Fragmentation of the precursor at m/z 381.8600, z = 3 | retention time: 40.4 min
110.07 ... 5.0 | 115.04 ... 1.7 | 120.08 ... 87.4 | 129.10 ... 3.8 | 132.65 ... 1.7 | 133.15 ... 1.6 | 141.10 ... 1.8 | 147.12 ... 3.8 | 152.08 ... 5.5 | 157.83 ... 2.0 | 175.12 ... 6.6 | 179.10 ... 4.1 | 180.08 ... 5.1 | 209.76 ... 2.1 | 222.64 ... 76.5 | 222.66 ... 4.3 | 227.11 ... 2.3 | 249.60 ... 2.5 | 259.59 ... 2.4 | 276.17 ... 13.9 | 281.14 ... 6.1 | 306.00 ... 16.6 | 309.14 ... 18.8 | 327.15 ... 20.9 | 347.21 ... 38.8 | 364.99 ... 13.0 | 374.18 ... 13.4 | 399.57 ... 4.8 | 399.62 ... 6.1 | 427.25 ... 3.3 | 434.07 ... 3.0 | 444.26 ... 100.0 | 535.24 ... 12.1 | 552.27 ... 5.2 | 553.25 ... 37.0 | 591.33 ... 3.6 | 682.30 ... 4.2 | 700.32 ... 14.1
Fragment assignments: 175.12 = y1 +R; 276.17 = y2 +T; 347.21 = y3 +A; 444.26 = y4 +P; 222.64 = y4 2+; 591.33 = y5 +F; 180.08 = b1 +[Acetyl]-H; 327.15 = b2 +F; 553.25 = b4 +PE; 700.32 = b5 +F; 309.14 = b2-H2O; 535.24 = b4-H2O; 152.08 = a1; 227.11 = internal-PE; 374.18 = internal-FPE; 110.07 = H immonium; 120.08 = F immonium
Candidate: [Acetyl]-HFPEFPATR [secure]
Calculated monoisotopic mass: 1142.5509 Da; Mass error: +6.4 ppm; Bond coverage: 7 of 8; Protein match: Coiled-coil domain-containing protein 50 (CCDC50, Q8IVM0); Position in protein: 130-138; Taxon: Homo sapiens; Observed mass: 1142.558 Da

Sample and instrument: Species: Homo sapiens. Digestion was done with trypsin. MS/MS fragmentation: HCD.